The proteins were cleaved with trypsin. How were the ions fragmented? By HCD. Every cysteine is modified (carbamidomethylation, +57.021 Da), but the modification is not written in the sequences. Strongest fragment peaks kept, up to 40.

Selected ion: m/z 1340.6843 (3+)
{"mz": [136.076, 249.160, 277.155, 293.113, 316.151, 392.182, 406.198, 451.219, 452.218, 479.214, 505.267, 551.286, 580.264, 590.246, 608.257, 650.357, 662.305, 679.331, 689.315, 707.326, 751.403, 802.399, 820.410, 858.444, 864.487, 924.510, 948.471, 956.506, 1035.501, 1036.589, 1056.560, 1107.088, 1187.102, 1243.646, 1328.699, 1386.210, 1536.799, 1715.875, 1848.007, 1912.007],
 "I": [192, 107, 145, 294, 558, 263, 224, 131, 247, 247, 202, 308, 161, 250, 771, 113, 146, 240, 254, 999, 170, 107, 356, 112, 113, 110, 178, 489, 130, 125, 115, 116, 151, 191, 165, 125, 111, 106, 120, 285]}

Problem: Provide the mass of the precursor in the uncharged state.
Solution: Computed: 4019.031 Da. Method: (m/z − 1.00728) × 3.

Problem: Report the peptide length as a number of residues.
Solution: A total of 36 residues.

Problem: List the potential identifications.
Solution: SDLYEVIQSTLDGLLCTSLPVWLENHTALTVVM(+15.99)ASK (0.99)

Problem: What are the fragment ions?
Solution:
- 707.326: b6
- 608.257: b5
- 316.151: b3
- 956.506: y17(2+)
- 820.410: b7
- 551.286: y5
- 293.113: YE internal
- 1912.007: y17
- 392.182: DLY internal
- 689.315: b6-H2O
- 590.246: b5-H2O
- 479.214: b4
- 452.218: y4
- 679.331: a6
- 406.198: LYE internal
- 505.267: LYEV internal
- 136.076: imm(Y)
- 1243.646: y22(2+)
- 948.471: b8
- 751.403: y7
- 1328.699: y24(2+)
- 580.264: a5
- 1187.102: y21(2+)
- 277.155: LY internal
- 451.219: a4
- 1035.501: b9
- 1386.210: y25(2+)
- 1848.007: y17-CH4SO
- 1107.088: y20(2+)
- 1056.560: y19(2+)
- 864.487: y8
- 650.357: y6
- 858.444: y15(2+)
- 1536.799: y28(2+)
- 924.510: y17-CH4SO(2+)
- 802.399: b7-H2O
- 249.160: LY-CO internal
- 1715.875: y15

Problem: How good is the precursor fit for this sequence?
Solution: The expected m/z is 1340.6830, making the error +1.0 ppm.